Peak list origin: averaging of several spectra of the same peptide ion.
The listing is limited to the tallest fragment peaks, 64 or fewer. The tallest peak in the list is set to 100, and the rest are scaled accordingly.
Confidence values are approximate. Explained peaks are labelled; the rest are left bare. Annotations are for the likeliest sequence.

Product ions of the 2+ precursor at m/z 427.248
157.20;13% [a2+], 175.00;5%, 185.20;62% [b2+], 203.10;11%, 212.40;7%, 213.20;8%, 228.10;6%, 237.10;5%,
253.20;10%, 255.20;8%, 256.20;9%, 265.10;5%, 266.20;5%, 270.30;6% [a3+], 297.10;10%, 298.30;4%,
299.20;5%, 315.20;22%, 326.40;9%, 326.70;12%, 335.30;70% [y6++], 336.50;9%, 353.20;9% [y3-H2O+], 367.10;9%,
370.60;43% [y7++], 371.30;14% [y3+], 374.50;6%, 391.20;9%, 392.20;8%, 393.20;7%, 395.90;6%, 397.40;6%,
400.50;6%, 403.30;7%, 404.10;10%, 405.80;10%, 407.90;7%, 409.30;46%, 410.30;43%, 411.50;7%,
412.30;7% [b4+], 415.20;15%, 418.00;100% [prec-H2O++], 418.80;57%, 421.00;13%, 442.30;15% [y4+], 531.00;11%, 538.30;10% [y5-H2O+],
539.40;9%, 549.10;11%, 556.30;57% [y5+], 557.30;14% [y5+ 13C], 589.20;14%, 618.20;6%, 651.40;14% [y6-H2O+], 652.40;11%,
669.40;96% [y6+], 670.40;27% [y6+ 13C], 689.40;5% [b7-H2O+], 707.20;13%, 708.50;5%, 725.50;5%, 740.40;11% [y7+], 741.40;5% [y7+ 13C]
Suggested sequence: LAINASHK
Conf.: 0.99
Intensity explained: 53%; Species: Schizosaccharomyces pombe

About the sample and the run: The sample was prepared from Schizosaccharomyces pombe. The technique used to fragment the peptides was CID. Fragment masses are of low resolution, good to about 0.5 m/z.